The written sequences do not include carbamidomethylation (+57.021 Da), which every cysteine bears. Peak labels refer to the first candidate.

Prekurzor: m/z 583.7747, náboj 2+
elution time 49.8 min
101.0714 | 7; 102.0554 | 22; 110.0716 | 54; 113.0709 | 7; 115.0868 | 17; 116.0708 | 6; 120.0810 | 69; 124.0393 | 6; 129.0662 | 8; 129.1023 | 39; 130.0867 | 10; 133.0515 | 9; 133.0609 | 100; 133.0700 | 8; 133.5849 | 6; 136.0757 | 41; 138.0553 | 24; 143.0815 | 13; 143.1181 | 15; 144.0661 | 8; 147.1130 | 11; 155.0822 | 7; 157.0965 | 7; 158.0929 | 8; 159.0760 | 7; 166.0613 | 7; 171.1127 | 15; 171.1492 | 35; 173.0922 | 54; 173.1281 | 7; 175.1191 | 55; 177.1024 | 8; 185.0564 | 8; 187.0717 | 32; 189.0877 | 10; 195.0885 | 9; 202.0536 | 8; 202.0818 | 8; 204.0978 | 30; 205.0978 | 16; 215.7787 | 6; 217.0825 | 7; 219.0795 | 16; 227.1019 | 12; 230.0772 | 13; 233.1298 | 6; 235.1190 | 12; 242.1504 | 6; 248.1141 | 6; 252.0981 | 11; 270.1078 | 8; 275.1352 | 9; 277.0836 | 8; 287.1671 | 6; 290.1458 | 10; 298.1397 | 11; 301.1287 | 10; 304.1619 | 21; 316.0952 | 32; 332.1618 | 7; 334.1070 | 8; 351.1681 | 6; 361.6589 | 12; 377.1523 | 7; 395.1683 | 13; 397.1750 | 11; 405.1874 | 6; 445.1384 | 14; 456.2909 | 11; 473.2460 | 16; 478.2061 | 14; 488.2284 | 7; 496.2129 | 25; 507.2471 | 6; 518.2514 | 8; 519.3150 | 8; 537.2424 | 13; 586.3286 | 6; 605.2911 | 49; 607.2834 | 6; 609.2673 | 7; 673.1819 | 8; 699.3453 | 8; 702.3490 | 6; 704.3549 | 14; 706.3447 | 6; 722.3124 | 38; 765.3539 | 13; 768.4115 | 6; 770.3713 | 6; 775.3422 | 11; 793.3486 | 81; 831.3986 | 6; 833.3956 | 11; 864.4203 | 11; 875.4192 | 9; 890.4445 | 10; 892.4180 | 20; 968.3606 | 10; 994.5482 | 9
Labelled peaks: 133.06 [y1], 204.10 [y2], 275.14 [y3], 195.09 [b2], 395.17 [b4], 496.21 [b5], 722.31 [b7], 361.66 [b7(2+)], 793.35 [b8], 397.18 [b8(2+)], 892.42 [b9], 187.07 [y2-NH3], 248.11 [b3-H2O], 377.15 [b4-H2O], 478.21 [b5-H2O], 775.34 [b8-H2O], 765.35 [a8], 864.42 [a9], 242.15 [internal AVA], 298.14 [internal PEA], 102.06 [imm E], 110.07 [imm H]
Best hit: HGAETPEAVAAN, 99%
Cleavages seen: 8 of 11; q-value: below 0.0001; Protein match: Iron-sulfur cluster assembly scaffold protein IscU (iscU, A0ABR4R9N3); Protein's organism: Bordetella bronchiseptica; Measured neutral mass: 1165.535 Da

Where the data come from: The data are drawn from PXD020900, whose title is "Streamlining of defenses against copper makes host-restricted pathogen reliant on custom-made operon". This sample is of Bordetella bronchiseptica origin. Enzymatic digestion was performed using trypsin. Mass spectrometer used: Q Exactive.